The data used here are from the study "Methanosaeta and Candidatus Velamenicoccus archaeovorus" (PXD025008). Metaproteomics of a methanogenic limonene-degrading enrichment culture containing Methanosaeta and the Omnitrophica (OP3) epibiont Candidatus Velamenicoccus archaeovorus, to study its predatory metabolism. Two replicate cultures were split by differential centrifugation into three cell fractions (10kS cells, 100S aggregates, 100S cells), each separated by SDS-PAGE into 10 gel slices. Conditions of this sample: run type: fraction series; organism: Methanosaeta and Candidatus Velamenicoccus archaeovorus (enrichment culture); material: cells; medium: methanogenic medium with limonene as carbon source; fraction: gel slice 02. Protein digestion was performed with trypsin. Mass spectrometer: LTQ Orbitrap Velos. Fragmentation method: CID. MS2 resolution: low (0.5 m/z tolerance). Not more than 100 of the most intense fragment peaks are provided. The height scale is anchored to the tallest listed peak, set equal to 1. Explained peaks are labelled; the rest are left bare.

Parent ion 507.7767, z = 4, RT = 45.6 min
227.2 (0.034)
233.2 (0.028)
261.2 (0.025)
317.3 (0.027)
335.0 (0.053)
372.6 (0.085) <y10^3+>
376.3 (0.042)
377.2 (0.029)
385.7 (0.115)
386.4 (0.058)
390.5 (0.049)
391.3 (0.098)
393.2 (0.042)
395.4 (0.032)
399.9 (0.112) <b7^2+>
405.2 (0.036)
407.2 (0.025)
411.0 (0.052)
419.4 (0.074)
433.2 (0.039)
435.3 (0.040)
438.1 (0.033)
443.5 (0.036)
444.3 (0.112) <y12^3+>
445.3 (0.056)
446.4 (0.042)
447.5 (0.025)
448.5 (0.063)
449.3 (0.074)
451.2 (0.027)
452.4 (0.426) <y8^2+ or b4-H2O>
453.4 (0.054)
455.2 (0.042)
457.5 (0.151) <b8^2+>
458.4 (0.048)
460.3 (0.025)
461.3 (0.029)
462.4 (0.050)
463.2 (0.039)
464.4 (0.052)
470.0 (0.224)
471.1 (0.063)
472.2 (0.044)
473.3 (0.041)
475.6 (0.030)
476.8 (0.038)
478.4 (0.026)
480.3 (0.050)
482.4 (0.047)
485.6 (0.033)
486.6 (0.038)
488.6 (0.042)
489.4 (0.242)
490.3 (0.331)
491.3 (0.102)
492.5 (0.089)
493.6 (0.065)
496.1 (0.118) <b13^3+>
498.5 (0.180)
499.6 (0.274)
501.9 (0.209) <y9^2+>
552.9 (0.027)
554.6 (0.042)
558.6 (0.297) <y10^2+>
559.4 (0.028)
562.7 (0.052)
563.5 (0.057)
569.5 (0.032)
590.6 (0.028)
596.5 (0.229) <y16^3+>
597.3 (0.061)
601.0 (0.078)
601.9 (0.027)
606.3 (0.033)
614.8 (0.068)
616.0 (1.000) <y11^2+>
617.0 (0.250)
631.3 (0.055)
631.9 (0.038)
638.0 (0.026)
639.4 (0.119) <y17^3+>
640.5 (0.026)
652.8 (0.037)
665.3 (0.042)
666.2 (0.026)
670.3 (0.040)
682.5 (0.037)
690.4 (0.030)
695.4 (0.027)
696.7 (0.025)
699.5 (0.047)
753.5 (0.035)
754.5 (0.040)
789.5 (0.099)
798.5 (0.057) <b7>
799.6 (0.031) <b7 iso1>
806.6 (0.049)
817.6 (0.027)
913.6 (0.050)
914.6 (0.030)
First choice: IKLN[Deamidated]DNVDIVGM[Oxidation]RPEIGK (55%); alternatively IKLNDN[Deamidated]VDIVGM[Oxidation]RPEIGK (35%)
The fragments leave the site open.
Measured neutral mass: 2027.078 Da